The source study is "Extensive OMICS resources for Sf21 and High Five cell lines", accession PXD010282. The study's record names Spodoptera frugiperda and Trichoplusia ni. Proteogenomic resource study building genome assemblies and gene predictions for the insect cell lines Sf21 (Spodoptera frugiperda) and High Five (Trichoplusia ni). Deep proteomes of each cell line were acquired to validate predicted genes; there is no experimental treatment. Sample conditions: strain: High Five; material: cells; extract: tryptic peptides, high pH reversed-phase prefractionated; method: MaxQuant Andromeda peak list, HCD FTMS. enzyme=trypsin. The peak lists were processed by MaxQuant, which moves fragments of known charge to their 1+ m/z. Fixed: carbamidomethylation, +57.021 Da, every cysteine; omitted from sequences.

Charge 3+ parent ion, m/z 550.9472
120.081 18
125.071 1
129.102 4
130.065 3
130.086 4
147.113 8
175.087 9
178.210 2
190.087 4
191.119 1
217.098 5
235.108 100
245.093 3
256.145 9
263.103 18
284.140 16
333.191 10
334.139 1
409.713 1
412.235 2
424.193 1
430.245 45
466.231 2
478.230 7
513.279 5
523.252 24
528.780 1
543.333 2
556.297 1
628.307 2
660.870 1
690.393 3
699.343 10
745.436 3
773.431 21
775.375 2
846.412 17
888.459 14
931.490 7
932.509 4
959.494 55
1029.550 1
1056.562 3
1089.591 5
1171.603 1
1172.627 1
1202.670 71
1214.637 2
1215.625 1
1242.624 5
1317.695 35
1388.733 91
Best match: DFADIRQDFLPWK [0.99]
Modifications: none | Elemental formula: C78H111N19O21 | Error: -0.3 ppm | Explained intensity: 70% | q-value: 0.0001 | Measured neutral mass: 1649.820 Da
Peak identities:
120.081 18 Imm-F
125.071 1 unknown
129.102 4 y1-H2O
130.065 3 unknown
130.086 4 y1-NH3
147.113 8 y1
175.087 9 unknown
178.210 2 unknown
190.087 4 unknown
191.119 1 unknown
217.098 5 unknown
235.108 100 a2
245.093 3 b2-H2O
256.145 9 int(PW-CO)
263.103 18 b2
284.140 16 int(PW)
333.191 10 y2
334.139 1 b3
409.713 1 unknown
412.235 2 y3-H2O
424.193 1 unknown
430.245 45 y3
466.231 2 unknown
478.230 7 unknown
513.279 5 int(DIRQ)
523.252 24 unknown
528.780 1 unknown
543.333 2 y4
556.297 1 unknown
628.307 2 unknown
660.870 1 unknown
690.393 3 y5
699.343 10 unknown
745.436 3 unknown
773.431 21 unknown
775.375 2 unknown
846.412 17 b7
888.459 14 unknown
931.490 7 unknown
932.509 4 unknown
959.494 55 unknown
1029.550 1 unknown
1056.562 3 unknown
1089.591 5 y8
1171.603 1 unknown
1172.627 1 unknown
1202.670 71 y9
1214.637 2 unknown
1215.625 1 unknown
1242.624 5 unknown
1317.695 35 y10
1388.733 91 y11